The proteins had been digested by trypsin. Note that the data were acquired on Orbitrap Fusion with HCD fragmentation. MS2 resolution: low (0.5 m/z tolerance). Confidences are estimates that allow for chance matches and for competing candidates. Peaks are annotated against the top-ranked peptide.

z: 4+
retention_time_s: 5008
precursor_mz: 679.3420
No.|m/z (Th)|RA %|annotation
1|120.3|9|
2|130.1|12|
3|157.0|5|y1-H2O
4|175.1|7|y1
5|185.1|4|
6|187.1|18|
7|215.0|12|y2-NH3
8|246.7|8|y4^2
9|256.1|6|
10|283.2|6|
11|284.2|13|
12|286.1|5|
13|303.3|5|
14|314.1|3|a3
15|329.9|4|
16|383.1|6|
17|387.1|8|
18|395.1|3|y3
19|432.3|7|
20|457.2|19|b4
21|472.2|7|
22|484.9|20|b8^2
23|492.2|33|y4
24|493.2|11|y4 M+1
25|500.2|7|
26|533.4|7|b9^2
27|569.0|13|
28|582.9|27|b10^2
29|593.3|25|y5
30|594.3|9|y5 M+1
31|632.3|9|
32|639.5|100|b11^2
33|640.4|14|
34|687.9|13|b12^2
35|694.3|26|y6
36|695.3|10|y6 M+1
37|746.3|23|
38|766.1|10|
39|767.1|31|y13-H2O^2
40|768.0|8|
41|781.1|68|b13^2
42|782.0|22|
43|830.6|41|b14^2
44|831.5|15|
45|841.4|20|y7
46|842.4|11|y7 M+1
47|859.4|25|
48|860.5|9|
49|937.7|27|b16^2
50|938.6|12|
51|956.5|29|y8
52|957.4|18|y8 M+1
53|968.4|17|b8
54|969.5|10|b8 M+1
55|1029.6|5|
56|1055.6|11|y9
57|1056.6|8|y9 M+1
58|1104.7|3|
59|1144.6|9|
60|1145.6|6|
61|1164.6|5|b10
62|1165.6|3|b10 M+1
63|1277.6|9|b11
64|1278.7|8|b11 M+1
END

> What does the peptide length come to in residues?
23 residues.

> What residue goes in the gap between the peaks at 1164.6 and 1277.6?
The residue matching the gap of 113.0 is leucine or isoleucine (L/I), residue mass 113.1.

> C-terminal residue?
That is arginine (R).

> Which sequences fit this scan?
RQGDPNYHPVLPWVVDFTTPYGR
Match probability: 99%
Alternative assignments: none found

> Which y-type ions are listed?
y1, y3, y4, y5, y6, y7, y8 and y9.

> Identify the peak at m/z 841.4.
The ion at m/z 841.4 is y7, corresponding to the last 7 residues (FTTPYGR), charge 1+.

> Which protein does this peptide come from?
WD repeat-containing protein 81 (Wdr81, Q5ND34), residues 371 to 393.